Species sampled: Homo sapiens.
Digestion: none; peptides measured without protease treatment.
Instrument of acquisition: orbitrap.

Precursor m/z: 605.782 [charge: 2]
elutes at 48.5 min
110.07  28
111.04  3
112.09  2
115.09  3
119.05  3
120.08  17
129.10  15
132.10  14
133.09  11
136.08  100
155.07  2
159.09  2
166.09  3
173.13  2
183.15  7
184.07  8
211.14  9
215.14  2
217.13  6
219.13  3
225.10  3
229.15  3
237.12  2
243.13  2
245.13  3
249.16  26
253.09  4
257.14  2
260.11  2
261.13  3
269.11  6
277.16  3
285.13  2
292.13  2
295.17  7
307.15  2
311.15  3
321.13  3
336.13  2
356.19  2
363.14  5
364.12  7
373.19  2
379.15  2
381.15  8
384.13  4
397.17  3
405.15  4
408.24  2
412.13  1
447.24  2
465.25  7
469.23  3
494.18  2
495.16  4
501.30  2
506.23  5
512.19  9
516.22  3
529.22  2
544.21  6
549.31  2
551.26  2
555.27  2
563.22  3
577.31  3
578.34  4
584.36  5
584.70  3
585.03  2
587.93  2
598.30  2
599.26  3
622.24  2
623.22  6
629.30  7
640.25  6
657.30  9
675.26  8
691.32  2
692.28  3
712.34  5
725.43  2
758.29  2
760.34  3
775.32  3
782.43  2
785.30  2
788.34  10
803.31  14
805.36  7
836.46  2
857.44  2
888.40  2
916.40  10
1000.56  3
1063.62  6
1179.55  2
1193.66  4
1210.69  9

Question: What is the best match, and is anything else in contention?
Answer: LYQDHMQYI (confidence 99%)

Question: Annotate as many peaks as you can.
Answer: imm Y at 136.08, imm H at 110.07, a2 at 249.16, y1 at 132.10, b6 at 788.34, b7 at 916.40, b5 at 657.30, QDHM internal at 512.19, QDH internal at 381.15, a5 at 629.30, y2 at 295.17, YQDH internal at 544.21, DHM internal at 384.13, b2 at 277.16, a6 at 760.34, HMQ internal at 397.17, a7 at 888.40, y5 at 691.32

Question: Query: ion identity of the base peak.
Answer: m/z: 136.08 | Ion: imm Y | Description: the immonium ion of tyrosine